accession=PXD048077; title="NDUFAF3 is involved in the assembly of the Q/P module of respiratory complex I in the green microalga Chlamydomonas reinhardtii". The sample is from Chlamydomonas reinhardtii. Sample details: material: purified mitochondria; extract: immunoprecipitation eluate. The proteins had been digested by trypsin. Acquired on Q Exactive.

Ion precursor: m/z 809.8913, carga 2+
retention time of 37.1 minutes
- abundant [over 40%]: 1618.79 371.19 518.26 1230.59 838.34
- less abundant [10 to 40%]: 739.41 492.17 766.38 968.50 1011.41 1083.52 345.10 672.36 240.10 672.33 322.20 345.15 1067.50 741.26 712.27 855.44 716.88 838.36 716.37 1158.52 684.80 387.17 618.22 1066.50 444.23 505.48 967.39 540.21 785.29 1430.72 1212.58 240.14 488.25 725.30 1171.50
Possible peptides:
1) STSLFDNDMSKFVK (0.99)
Error: -1.7 ppm; Protein match: Uncharacterized protein (CHLRE_10g418450v5, A0A2K3D902); Residues: 69-82
Annotation:
371.19,b4-H2O
518.26,b5-H2O
672.33,y11++
739.41,y6
766.38,y13++
968.50,y8
1011.41,b9
1066.50,y9-NH3
1067.50,y9-NH3 13C
1083.52,y9
1212.58,y10-H2O
1230.59,y10
1430.72,y12
1618.79,p